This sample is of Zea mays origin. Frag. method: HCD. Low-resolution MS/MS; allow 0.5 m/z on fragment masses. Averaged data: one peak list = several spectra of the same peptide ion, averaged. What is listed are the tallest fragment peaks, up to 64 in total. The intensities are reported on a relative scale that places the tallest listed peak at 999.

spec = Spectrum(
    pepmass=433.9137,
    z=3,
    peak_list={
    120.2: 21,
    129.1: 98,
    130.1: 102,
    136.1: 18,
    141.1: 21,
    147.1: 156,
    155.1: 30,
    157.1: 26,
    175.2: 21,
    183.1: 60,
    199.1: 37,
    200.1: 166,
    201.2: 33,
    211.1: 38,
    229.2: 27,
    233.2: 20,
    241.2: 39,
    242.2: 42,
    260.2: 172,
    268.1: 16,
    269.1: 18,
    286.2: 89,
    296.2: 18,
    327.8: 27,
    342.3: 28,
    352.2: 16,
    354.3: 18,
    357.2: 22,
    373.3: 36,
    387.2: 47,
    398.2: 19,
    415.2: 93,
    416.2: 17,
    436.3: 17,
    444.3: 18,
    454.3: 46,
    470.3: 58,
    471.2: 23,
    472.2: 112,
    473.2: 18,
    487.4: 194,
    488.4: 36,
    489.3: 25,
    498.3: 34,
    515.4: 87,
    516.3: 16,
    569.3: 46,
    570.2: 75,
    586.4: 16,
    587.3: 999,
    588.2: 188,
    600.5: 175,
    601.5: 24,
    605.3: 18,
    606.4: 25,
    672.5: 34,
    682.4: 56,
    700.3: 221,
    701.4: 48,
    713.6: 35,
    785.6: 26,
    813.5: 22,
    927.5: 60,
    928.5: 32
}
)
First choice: REEGDLLNIIK
Est. probability: 99%
Could also be: none
Mods: none
Formula: C56H98N16O19
Calculated mass: 1298.7194 Da
Bond coverage: 9 of 10
Interpreted peaks: 129.1 a1 or y1-H2O, 130.1 y1-NH3, 147.1 y1, 242.2 y2-H2O, 260.2 y2, 286.2 b2, 373.3 y3, 387.2 a3, 415.2 b3, 416.2 b3 iso1, 470.3 y4-NH3, 471.2 y4-NH3 iso1, 472.2 b4, 473.2 b4 iso1, 487.4 y4, 488.4 y4 iso1, 569.3 b5-H2O, 570.2 b5-NH3, 587.3 b5, 588.2 b5 iso1, 600.5 y5, 601.5 y5 iso1, 700.3 b6, 701.4 b6 iso1, 713.6 y6, 813.5 b7, 927.5 b8, 928.5 b8 iso1